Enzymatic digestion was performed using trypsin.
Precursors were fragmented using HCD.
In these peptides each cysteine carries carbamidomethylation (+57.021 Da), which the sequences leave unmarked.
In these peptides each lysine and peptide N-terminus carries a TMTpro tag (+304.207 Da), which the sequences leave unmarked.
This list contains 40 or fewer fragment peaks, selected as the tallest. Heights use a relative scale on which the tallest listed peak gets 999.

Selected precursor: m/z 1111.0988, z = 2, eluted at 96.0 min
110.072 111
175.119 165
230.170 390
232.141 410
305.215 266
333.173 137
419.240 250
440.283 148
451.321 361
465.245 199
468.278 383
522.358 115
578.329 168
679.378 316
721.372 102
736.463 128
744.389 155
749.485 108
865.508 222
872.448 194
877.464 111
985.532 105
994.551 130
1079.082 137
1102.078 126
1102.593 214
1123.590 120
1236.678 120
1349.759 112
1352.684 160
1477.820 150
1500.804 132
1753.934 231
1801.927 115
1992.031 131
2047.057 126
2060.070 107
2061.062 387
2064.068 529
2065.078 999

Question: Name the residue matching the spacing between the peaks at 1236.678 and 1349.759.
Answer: The gap amounts to 113.081; the matching residue is leucine or isoleucine (L/I) at residue mass 113.084.

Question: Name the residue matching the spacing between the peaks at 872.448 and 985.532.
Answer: With a residue mass of 113.084, leucine or isoleucine (L/I) matches the gap of 113.084.

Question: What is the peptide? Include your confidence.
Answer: YFEQLLEEEREK, 90%

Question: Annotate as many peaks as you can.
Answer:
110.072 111 ?
175.119 165 ?
230.170 390 ?
232.141 410 ?
305.215 266 intact tag
333.173 137 ?
419.240 250 ?
440.283 148 a1
451.321 361 y1
465.245 199 ?
468.278 383 b1
522.358 115 ?
578.329 168 ?
679.378 316 ?
721.372 102 ?
736.463 128 y3
744.389 155 b3
749.485 108 ?
865.508 222 y4
872.448 194 b4
877.464 111 y11(2+)
985.532 105 b5
994.551 130 y5
1079.082 137 ?
1102.078 126 ?
1102.593 214 prec-NH3(2+)
1123.590 120 y6
1236.678 120 y7
1349.759 112 y8
1352.684 160 ?
1477.820 150 y9
1500.804 132 ?
1753.934 231 y11
1801.927 115 ?
1992.031 131 ?
2047.057 126 ?
2060.070 107 ?
2061.062 387 ?
2064.068 529 ?
2065.078 999 ?

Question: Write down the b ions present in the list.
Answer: b1, b3, b4 and b5.

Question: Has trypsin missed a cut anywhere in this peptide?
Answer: The chain stayed uncut after R10, which makes 1.